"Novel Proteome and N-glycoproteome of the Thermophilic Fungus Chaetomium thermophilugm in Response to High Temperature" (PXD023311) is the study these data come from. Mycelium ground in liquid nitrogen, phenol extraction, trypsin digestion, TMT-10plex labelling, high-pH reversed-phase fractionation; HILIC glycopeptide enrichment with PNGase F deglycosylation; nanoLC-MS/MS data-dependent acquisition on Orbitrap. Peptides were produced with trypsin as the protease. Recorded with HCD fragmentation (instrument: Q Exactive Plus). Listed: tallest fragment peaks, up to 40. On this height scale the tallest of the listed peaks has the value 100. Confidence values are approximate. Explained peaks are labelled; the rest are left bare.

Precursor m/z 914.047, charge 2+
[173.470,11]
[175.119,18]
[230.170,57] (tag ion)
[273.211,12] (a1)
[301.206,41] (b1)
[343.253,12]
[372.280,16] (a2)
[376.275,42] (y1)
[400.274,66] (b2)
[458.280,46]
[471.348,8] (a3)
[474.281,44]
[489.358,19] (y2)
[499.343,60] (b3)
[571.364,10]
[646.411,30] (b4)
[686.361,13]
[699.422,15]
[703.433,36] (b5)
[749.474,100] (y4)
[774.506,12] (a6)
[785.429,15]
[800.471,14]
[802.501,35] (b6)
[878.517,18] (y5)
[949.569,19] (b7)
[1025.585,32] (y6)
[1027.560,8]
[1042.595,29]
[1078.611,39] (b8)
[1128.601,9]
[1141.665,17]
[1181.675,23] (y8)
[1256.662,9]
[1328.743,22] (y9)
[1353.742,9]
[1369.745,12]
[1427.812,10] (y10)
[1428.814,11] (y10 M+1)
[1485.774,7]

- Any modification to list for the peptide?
  Yes, this peptide carries a TMT 6/10/11-plex tag on the N-terminus and a TMT 6/10/11-plex tag on K12.

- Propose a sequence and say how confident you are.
  (tmt)-AVVFGVFEPYLK(tmt)
Conf.: 0.99
Likely also present: (tmt)-LDIQTIEVPDWLR (2+, m/z 914.01): y1 (175.119) | b2 (458.280) | y3 (474.281) | b3 (571.364) | y5 (686.361) | b4 (699.422) | y6 (785.429) | b5 (800.471) | y8 (1027.560) | b7 (1042.595) | y9 (1128.601) | b8 (1141.665) | y10 (1256.662) | b10 (1353.742) | y11 (1369.745)